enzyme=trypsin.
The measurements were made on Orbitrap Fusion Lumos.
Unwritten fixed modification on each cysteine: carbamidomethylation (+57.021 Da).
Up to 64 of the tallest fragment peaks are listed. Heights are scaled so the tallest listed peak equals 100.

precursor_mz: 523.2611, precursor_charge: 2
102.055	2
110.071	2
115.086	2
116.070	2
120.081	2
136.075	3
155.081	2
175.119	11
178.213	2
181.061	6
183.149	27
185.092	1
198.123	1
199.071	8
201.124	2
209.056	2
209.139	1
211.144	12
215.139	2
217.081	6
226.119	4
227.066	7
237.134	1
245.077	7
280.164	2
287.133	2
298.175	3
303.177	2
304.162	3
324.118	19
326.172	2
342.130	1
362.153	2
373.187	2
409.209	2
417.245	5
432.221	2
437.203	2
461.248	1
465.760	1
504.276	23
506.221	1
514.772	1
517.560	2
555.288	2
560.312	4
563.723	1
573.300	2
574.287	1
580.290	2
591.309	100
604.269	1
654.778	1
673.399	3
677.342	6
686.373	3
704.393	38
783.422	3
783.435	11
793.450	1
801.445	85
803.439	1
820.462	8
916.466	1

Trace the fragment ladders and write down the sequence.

Neutral mass 1044.508 Da (precursor m/z 523.2611, 2+).

From the C-terminus, the y series, with water plus one proton (19.018) as its origin:
y1 175.119: +156.101 = R
y2 304.162: +129.043 = E
y3 417.245: +113.083 = L/I
y4 504.276: +87.031 = S
y5 591.309: +87.033 = S
y6 704.393: +113.084 = L/I
y7 801.445: +97.052 = P
y8 916.466: +115.021 = D
Whole peptide (MH+) minus the last y ion: 129.05 = E

b ladder from the N-terminus, baseline proton = 1.007:
b2 245.077: +244.070 = a gap that fits D + E, or M(+15.99) + P (order open)
b3 342.130: +97.053 = P

Result: EDPLSSLER, 1044.509 Da (calculated). The steps do not tell L from I, so the letters chosen there are not shown by the ladders.

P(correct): 99%
What each peak is: a1 = 102.055; y1 = 175.119; int. PL-CO = 183.149; int. LS = 201.124; int. PL = 211.144; a2 = 217.081; b2-H2O = 227.066; b2 = 245.077; int. PLS-H2O = 280.164; y2-NH3 = 287.133; int. PLS = 298.175; y2 = 304.162; b3-H2O = 324.118; int. DPL = 326.172; b3 = 342.130; y3 = 417.245; b4-H2O = 437.203; y4 = 504.276; y5-H2O = 573.300; y5-NH3 = 574.287; y5 = 591.309; y6 = 704.393; y7-H2O = 783.435; y7 = 801.445; y8 = 916.466